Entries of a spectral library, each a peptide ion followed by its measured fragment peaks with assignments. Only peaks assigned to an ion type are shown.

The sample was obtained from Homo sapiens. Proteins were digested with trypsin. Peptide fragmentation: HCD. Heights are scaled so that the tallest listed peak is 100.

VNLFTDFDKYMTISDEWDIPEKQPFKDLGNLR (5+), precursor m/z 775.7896
	{120.08, 18} (imm F)
	{136.08, 11} (imm Y)
	{159.09, 29} (imm W)
	{175.12, 8} (y1)
	{186.12, 10} (a2)
	{187.14, 16} (internal TI-CO)
	{197.09, 11} (b2-NH3)
	{200.14, 18} (internal NL-CO)
	{201.12, 9} (internal IS)
	{203.07, 7} (internal SD)
	{214.12, 63} (b2)
	{215.14, 6} (internal TI)
	{217.08, 9} (internal TD)
	{227.10, 8} (internal PE)
	{228.13, 9} (internal NL)
	{233.16, 13} (internal LF-CO)
	{245.08, 5} (internal DE)
	{261.16, 7} (internal LF)
	{302.11, 7} (internal WD)
	{327.20, 17} (b3)
	{332.11, 8} (internal SDE)
	{355.20, 18} (internal PEK)
	{375.20, 6} (internal NLF)
	{431.16, 9} (internal DEW)
	{483.25, 20} (internal PEKQ)
	{514.62, 15} (y13+++)
	{530.30, 8} (y9++)
	{552.31, 6} (y14+++)
	{572.35, 25} (y5)
	{585.82, 7} (y10-NH3++)
	{658.38, 17} (y11++)
	{687.38, 20} (y6)
	{722.90, 7} (y12++)
	{771.42, 100} (y13++)
	{815.47, 10} (y7)
	{827.96, 27} (y14++)
	{885.48, 30} (y15++)
	{978.52, 18} (y16++)
	{1043.04, 7} (y17++)
	{1059.59, 71} (y9)
	{1144.07, 21} (y19++)
	{1170.63, 8} (y10-NH3)
	{1187.65, 12} (y10)
	{1398.19, 6} (y23++)
	{1541.84, 20} (y13)
Match probability: 99%

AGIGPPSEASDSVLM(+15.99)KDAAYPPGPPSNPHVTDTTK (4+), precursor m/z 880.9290
	{127.09, 14} (internal GP-CO)
	{129.10, 8} (y1-H2O)
	{136.08, 14} (imm Y)
	{147.11, 5} (y1)
	{155.08, 12} (internal GP)
	{195.11, 3} (internal PP)
	{224.14, 4} (b3-H2O)
	{242.15, 3} (b3)
	{248.16, 3} (y2)
	{252.13, 16} (internal GPP)
	{258.11, 4} (internal DAA)
	{261.12, 3} (internal YP)
	{271.17, 4} (a4)
	{299.17, 8} (b4)
	{349.21, 9} (y3)
	{411.18, 3} (internal PPSE)
	{449.73, 4} (y8++)
	{464.23, 4} (y4)
	{482.22, 3} (internal PPSEA)
	{515.59, 7} (y15+++)
	{515.93, 8} (y15+++ isotope)
	{565.28, 12} (y5)
	{647.32, 28} (y12++)
	{664.35, 6} (y6)
	{675.83, 3} (y13++)
	{709.35, 3} (b8)
	{724.36, 12} (y14++)
	{763.88, 8} (y15-H2O++)
	{772.89, 100} (y15++)
	{801.41, 4} (y7)
	{849.41, 5} (b10-H2O)
	{854.41, 5} (y16++)
	{898.46, 15} (y8)
	{1099.53, 5} (y10)
	{1196.58, 17} (y11)
	{1293.64, 10} (y12)
	{1350.66, 12} (y13)
	{1447.71, 22} (y14)
	{1544.77, 14} (y15)
Match probability: 99%